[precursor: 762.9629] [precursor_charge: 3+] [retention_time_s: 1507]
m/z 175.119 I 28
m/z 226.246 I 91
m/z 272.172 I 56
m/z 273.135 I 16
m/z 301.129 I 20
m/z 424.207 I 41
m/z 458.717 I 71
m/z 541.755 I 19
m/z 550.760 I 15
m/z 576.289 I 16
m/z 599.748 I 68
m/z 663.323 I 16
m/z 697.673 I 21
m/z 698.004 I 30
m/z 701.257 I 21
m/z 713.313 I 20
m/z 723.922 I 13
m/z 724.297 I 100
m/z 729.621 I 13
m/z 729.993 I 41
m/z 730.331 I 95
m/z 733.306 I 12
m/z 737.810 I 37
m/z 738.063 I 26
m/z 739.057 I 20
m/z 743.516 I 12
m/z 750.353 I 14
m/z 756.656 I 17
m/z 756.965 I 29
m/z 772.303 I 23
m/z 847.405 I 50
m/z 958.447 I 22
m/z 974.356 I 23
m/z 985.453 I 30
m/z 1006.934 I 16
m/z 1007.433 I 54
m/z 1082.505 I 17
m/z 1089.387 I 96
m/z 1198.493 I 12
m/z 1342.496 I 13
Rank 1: HYGDNNASDDPSS[+79.9663]PSSTYHR (confidence 90%); or HYGDNNASDDPS[+79.9663]SPSSTYHR (confidence 10%)
The doubt is over which residue is modified.
Modifications: phosphorylation on S13
Backbone bonds with an ion: 10 of 19
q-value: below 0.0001
Order not shown by the fragments: H1-Y2, G3-N6, S8-D9, P11-S13, T17-H19
Annotated peaks, taking the likeliest candidate: {"b10": 1089.387, "y8-H3PO4^2": 458.717, "y10^2": 599.748, "y7": 847.405, "y7^2": 424.207, "parent-H2O^3": 756.965, "y1": 175.119, "b9": 974.356, "b7": 772.303, "b6": 701.257, "b2": 301.129, "y5": 663.323, "a2": 273.135, "y4": 576.289, "y10-H3PO4^2": 550.760, "y6": 750.353, "b13-H3PO4": 1342.496, "y10": 1198.493}

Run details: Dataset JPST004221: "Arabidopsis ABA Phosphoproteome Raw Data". The specimen is from Arabidopsis thaliana. The digesting enzyme was trypsin. Instrument: Q Exactive (fragmentation by HCD).